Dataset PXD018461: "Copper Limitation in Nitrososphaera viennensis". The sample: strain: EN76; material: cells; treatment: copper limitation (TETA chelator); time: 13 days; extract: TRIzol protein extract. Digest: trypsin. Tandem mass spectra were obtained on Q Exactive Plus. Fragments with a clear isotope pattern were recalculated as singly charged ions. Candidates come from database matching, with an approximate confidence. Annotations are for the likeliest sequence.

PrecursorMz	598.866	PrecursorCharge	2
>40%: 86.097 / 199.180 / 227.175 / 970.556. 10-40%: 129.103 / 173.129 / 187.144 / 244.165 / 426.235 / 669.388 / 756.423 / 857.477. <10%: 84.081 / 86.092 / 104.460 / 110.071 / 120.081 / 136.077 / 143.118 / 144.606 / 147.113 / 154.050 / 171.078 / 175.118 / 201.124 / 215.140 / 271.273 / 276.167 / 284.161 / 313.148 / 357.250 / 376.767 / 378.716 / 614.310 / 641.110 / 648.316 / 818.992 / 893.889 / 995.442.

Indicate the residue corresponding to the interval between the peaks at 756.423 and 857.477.
It works out to 101.054, which fits threonine (T) (residue mass 101.048).

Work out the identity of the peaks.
[(147.11, "y1"), (244.17, "y2"), (357.25, "y3"), (669.39, "y7"), (756.42, "y8"), (378.72, "y8(2+)"), (857.48, "y9"), (970.56, "y10"), (227.18, "b2"), (129.10, "y1-H2O"), (199.18, "a2"), (187.14, "internal LT-CO"), (215.14, "internal LT"), (313.15, "internal PSGA"), (426.24, "internal PSGAL"), (84.08, "imm(K-NH3)"), (86.10, "imm(L/I)")]

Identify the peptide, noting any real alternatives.
LILTSPSGALPK - secure, 99%

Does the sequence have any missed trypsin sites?
Missed sites: 0.